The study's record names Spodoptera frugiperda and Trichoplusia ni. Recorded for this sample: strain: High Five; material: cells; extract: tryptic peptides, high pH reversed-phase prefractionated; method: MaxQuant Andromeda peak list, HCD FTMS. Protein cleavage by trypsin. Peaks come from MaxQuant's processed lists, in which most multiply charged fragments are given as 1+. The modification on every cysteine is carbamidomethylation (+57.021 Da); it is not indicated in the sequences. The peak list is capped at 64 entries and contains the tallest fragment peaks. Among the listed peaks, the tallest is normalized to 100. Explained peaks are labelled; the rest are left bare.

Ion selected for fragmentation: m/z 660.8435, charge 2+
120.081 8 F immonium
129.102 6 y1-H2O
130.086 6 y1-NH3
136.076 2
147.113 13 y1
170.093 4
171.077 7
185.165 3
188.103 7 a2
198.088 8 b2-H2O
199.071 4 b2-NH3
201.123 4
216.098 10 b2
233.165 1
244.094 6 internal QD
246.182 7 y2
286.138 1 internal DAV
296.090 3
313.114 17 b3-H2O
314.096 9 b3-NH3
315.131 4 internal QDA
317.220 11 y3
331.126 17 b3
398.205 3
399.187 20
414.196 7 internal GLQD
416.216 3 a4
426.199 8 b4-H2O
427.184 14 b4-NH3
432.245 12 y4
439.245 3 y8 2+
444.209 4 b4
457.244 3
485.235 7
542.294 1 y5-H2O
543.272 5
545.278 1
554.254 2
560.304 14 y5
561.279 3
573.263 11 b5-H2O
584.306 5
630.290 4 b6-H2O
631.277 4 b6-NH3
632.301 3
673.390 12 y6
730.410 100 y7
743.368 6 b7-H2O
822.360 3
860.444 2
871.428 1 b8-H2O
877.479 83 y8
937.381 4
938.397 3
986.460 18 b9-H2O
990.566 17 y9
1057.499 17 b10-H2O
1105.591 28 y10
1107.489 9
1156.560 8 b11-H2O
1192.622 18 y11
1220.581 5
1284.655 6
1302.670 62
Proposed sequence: QSDLFGLQDAVK
How sure: high, 99%
Modified residues: none
Formula: C58H93N15O20
Intensity explained: 76%
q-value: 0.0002
Precursor neutral mass: 1319.672 Da
Residues whose order the peaks leave open: none